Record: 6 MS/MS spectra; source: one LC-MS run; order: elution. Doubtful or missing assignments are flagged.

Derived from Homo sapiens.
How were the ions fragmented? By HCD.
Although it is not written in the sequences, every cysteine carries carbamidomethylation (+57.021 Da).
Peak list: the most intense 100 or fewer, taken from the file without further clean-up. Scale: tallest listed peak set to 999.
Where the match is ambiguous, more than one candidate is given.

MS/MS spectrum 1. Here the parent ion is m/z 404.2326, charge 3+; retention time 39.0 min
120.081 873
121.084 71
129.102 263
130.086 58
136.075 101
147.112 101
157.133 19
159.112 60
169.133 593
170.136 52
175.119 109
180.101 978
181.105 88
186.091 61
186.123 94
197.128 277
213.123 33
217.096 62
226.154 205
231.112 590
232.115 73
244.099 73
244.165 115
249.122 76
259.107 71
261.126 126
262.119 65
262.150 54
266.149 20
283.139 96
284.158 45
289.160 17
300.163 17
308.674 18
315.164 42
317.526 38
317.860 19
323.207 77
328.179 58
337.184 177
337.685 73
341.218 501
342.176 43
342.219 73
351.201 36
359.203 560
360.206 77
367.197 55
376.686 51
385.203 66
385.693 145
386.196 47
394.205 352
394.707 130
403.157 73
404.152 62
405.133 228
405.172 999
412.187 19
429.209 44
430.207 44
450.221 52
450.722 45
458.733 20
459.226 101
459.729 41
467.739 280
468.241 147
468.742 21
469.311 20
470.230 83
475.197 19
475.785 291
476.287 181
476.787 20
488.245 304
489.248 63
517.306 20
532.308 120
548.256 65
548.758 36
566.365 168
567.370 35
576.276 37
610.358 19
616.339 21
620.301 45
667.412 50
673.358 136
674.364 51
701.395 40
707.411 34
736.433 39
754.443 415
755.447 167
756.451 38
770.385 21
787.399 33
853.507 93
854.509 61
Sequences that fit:
1. LM(ox)PVSTPKPPK (confident)
Chemical formula: C55H95N13O15S; Monoisotopic mass: 1209.6791 Da; Species: Homo sapiens; Residues the ladder does not order: L1-M2
Peak identities: y1-H2O (129.102), y1-NH3 (130.086), y1 (147.112), b2-CH4SO (197.128), y2-H2O (226.154), y2 (244.165), b2 (261.126), y9^3 (317.526), y9^3 M+1 (317.860), y3-H2O (323.207), y3 (341.218), y3 M+1 (342.219), y4 (469.311), y9^2 (475.785), y9^2 M+1 (476.287), y9^2 M+2 (476.787), y5 (566.365), y5 M+1 (567.370), y6 (667.412), y7-H2O (736.433), y7 (754.443), y7 M+1 (755.447), y7 M+2 (756.451), y8 (853.507), y8 M+1 (854.509)

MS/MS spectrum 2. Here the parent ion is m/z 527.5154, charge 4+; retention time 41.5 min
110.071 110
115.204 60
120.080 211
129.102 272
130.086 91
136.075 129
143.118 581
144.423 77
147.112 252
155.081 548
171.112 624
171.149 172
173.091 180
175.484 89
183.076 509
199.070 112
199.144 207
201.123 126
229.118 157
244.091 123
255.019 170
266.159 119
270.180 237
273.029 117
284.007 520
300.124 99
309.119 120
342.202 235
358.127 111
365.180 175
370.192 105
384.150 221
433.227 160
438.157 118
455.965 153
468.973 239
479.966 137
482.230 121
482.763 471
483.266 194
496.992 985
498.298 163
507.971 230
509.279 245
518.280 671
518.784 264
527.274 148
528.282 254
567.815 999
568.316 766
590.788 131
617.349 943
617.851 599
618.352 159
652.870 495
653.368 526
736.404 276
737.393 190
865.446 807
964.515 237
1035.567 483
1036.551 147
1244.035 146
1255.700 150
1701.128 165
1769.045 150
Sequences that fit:
1. EAGSENNTAVVAVETHTIHK (fairly confident)
Chemical formula: C88H143N27O33; Monoisotopic mass: 2106.0342 Da; Species: Homo sapiens; Residues the ladder does not order: E1-T8, T15-H16, T17-H19
Peak identities: imm(H) (110.071), y1-H2O (129.102), y1-NH3 (130.086), internal-AV-CO (143.118), y1 (147.112), internal-AV (171.112), internal-VV-CO (171.149), a2 (173.091), b2-H2O (183.076), internal-VV (199.144), internal-VE-CO (201.123), internal-VE (229.118), internal-EN (244.091), y2-H2O (266.159), internal-AVV (270.180), y7^2 (433.227), y8^2 (482.763), y8^2 M+1 (483.266), y4 (498.298), y9-H2O^2 (509.279), y9^2 (518.280), y9^2 M+1 (518.784), y10^2 (567.815), y10^2 M+1 (568.316), y11^2 (617.349), y11^2 M+1 (617.851), y11^2 M+2 (618.352), y12^2 (652.870), y12^2 M+1 (653.368), y6 (736.404), y7 (865.446), y8 (964.515), y9 (1035.567)

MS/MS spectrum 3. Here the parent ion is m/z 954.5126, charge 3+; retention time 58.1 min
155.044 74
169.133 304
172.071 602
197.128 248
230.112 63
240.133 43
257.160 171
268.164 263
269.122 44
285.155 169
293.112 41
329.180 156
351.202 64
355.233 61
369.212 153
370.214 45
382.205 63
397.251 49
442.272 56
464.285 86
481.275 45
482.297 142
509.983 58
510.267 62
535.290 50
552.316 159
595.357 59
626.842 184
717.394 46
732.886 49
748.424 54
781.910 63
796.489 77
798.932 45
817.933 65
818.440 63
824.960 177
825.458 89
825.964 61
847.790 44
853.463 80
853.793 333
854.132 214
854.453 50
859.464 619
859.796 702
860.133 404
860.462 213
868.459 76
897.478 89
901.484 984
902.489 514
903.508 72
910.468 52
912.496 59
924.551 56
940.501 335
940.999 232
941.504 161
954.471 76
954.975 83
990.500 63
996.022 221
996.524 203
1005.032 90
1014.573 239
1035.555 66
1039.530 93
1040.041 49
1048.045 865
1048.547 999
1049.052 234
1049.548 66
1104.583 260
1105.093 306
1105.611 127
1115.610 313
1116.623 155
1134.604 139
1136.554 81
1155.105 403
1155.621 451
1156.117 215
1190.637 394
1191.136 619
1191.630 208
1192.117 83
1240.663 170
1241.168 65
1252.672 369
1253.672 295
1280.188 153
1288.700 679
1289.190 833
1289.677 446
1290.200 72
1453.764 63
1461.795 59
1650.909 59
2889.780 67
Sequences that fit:
1. GNIPVATLSQGSSPVTVHTLPSGPQLFR at M+1 (fairly confident)
Chemical formula: C127H206N36O39; Monoisotopic mass: 2859.5243 Da; Species: Homo sapiens; Residues the ladder does not order: G1-N2, G11-S12, P14-V17, P21-S22, G23-R28
Peak identities: b2-NH3 (155.044), internal-PV-CO (169.133), b2 (172.071), internal-PV (197.128), a3 (257.160), internal-PVA (268.164), b3 (285.155), internal-LSQ (329.180), internal-PVAT (369.212), internal-PVAT M+1 (370.214), b4 (382.205), b5 (481.275), internal-PVATL (482.297), b6-NH3 (535.290), b6 (552.316), y11^2 (626.842), y6 (717.394), b8-H2O (748.424), y15^2 (824.960), y15^2 M+1 (825.458), y15^2 M+2 (825.964), b9 (853.463), y16-H2O^2 (859.464), y16^2 (868.459), y8 (901.484), y8 M+1 (902.489), y18^2 (940.501), y18^2 M+1 (940.999), y18^2 M+2 (941.504), y19-NH3^2 (996.022), y19-NH3^2 M+1 (996.524), y9 (1014.573), y20-NH3^2 (1039.530), y20^2 (1048.045), y20^2 M+1 (1048.547), y20^2 M+2 (1049.052), y20^2 M+3 (1049.548), y21^2 (1104.583), y21^2 M+1 (1105.093), y10 (1115.610), y22^2 (1155.105), y23^2 (1190.637), y23^2 M+1 (1191.136), y23^2 M+2 (1191.630), y11 (1252.672), y11 M+1 (1253.672), y25-NH3^2 (1280.188), y25^2 (1288.700)

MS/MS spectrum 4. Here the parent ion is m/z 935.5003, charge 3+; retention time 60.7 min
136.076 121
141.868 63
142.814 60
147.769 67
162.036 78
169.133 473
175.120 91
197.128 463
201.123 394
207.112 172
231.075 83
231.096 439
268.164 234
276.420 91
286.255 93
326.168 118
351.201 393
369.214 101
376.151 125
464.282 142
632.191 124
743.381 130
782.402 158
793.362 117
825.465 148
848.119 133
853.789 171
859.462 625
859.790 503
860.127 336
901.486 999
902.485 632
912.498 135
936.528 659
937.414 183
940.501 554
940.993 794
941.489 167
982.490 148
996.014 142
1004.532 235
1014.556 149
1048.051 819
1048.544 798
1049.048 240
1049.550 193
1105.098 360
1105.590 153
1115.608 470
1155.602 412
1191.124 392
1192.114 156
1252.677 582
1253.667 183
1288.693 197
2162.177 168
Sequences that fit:
1. N(deam)IPVATLSQGSSPVTVHTLPSGPQLFR (tentative)
2. NIPVATLSQ(deam)GSSPVTVHTLPSGPQLFR (doubtful)
Species: Homo sapiens
Peak identities, taking the likeliest candidate: internal-PV-CO (169.133), y1 (175.120), internal-PV (197.128), a2 (201.123), internal-PVA (268.164), b3 (326.168), internal-PVAT (369.214), y16-H2O^2 (859.462), y8 (901.486), y8 M+1 (902.485), y18^2 (940.501), y19-NH3^2 (996.014), y19^2 (1004.532), y9 (1014.556), y20^2 (1048.051), y20^2 M+1 (1048.544), y20^2 M+2 (1049.048), y20^2 M+3 (1049.550), y10 (1115.608), y11 (1252.677), y25^2 (1288.693)

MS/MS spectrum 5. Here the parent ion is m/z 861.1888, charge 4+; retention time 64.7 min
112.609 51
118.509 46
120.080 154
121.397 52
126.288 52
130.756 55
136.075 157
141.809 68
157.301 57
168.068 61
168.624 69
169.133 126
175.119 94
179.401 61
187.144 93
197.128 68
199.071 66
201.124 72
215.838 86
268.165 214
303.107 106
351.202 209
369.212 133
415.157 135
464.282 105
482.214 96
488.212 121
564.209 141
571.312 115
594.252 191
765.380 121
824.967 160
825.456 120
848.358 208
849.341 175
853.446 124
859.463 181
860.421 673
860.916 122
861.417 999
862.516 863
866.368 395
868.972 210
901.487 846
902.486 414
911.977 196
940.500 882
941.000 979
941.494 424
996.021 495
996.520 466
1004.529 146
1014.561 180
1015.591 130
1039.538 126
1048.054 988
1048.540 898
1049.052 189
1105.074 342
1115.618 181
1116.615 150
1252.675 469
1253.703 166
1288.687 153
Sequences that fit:
1. Q(deam)SFSMGNIPVATLSQGSSPVTVHTLPSGPQLFR (tentative)
2. QSFSMGN(deam)IPVATLSQGSSPVTVHTLPSGPQLFR (tentative)
Species: Homo sapiens
Peak identities, taking the likeliest candidate: imm(F) (120.080), internal-PV-CO (169.133), y1 (175.119), internal-PV (197.128), b2-H2O (199.071), internal-LS (201.124), internal-PVA (268.165), internal-PVAT (369.212), b5-H2O (564.209), y15^2 (824.967), b8-H2O (848.358), b8-NH3 (849.341), y25^3 (859.463), b8 (866.368), y8 (901.487), y8 M+1 (902.486), y18^2 (940.500), y18^2 M+1 (941.000), y18^2 M+2 (941.494), y19-NH3^2 (996.021), y19-NH3^2 M+1 (996.520), y19^2 (1004.529), y9 (1014.561), y20-NH3^2 (1039.538), y20^2 (1048.054), y10 (1115.618), y10 M+1 (1116.615), y11 (1252.675), y25^2 (1288.687)

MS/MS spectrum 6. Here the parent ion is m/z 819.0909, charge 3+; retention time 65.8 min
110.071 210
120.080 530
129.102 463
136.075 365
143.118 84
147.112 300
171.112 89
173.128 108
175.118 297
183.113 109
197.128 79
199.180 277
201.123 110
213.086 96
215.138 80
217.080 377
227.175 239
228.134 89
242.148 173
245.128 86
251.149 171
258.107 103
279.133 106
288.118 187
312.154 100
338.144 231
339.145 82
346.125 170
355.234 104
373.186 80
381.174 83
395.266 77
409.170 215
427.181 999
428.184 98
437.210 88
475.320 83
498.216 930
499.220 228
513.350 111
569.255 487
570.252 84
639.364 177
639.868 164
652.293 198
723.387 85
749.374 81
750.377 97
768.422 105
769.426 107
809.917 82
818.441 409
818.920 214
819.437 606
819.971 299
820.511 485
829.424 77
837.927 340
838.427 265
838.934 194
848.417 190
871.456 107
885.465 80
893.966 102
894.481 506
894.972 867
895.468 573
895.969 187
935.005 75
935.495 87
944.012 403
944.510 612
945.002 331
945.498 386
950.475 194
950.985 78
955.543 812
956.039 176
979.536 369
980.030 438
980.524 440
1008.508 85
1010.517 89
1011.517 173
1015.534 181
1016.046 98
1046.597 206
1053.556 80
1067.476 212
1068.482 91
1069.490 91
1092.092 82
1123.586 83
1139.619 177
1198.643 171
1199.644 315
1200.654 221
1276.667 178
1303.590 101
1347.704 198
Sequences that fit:
1. (pyro)-QVTDAAVLNNVAHTFGLMDTVKK (confident)
Chemical formula: C108H175N29O34S; Monoisotopic mass: 2454.2577 Da; Species: Homo sapiens; Residues the ladder does not order: Q1-T3, N9-V11, T14-D19, T20-K22
Peak identities: imm(H) (110.071), imm(F) (120.080), y1-H2O (129.102), y1 (147.112), a2 (183.113), internal-AAV (242.148), internal-DAA (258.107), internal-TDA (288.118), b3 (312.154), internal-AAVL (355.234), b4-H2O (409.170), b4 (427.181), b4 M+1 (428.184), y4 (475.320), b5 (498.216), b5 M+1 (499.220), b6 (569.255), y15-NH3^2 (829.424), y15^2 (837.927), y15^2 M+1 (838.427), y15^2 M+2 (838.934), y16-H2O^2 (885.465), y16^2 (894.481), y17-H2O^2 (935.005), y17-NH3^2 (935.495), y17^2 (944.012), y17^2 M+1 (944.510), y18^2 (979.536), y18^2 M+1 (980.030), y18^2 M+2 (980.524), y10 (1139.619), y11 (1276.667), y12 (1347.704)